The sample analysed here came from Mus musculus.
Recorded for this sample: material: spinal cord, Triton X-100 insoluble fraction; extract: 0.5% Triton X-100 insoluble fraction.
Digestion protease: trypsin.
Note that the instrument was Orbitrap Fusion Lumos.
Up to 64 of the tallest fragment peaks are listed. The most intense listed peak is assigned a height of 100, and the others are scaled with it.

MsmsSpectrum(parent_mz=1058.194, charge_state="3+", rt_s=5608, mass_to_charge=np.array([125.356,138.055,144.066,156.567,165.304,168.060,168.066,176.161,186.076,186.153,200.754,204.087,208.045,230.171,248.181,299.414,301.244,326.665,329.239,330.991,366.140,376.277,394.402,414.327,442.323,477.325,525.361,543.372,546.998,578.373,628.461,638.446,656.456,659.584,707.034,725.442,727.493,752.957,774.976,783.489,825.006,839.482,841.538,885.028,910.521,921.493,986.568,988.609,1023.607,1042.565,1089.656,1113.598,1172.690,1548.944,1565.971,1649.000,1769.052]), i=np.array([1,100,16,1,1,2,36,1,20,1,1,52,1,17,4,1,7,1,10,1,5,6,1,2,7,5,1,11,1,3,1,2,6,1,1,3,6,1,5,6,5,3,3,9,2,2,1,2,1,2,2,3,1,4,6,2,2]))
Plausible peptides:
1. [+229.1629]-VLTLANFTTK[+229.1629] carrying about 1607 Da of N-glycan of unsettled composition	0.90
Measured neutral mass: 3171.560 Da
Fragment matches: y1 376.277, y2 477.325, y3 578.373, y4 725.442, y5 839.482, y6 910.521, y7 1023.607, b1 329.239, b2 442.323, b3 543.372, b4 656.456, b5 727.493, b6 841.538, b7 988.609, b8 1089.656, b3-H2O 525.361, b4-H2O 638.446, b9-H2O 1172.690, a1 301.244, a2 414.327, a4 628.461, HexNAc fragment 138.055, HexNAc fragment 144.066, HexNAc-2H2O 168.066, HexNAc-H2O 186.076, HexNAc 204.087, HexHexNAc 366.140, Y0++ 783.489, Y1++ 885.028, Y2++ 986.568, Y0 1565.971, Y1 1769.052, tag ion 230.171